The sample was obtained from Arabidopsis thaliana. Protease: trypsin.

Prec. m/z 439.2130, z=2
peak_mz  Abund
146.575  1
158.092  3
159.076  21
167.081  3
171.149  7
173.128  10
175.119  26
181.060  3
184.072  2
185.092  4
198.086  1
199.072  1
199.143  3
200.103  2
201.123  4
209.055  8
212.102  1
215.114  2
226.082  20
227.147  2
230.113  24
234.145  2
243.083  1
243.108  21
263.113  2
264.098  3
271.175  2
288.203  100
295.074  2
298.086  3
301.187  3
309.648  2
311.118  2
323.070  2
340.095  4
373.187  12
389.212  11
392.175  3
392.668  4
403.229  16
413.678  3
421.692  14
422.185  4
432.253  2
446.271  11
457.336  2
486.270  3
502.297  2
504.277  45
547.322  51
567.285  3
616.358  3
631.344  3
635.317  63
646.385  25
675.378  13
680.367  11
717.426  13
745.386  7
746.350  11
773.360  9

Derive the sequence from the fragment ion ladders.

Precursor neutral mass is 876.411 Da (m/z 439.2130, charge state 2+).

Reading from the C-terminal end, the y series starts at water plus a proton (19.018):
y1 175.119: +156.101 = R
y2 288.203: +113.084 = L/I
y3 403.229: +115.026 = D
y4 504.277: +101.048 = T
y5 635.317: +131.040 = M
MH+ - last y ion: 242.10 = maybe N + Q; order not shown

These singly charged ions give only part of the sequence: {242.10}MTDLR. Leu and Ile weigh the same, so both are written L.

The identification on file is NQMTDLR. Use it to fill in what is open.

Gap 242.10 -> NQ (242.102)
Its calculated mass is 876.412 Da, and the precursor gives 876.411.

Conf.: 0.99
What each peak is: 158.092 = y1-NH3 | 175.119 = y1 | 215.114 = a2 | 226.082 = b2-NH3 | 243.108 = b2 | 271.175 = y2-NH3 | 288.203 = y2 | 309.648 = y5-NH3++ | 373.187 = y6-H2O++ | 403.229 = y3 | 486.270 = y4-H2O | 504.277 = y4 | 635.317 = y5 | 746.350 = y6-NH3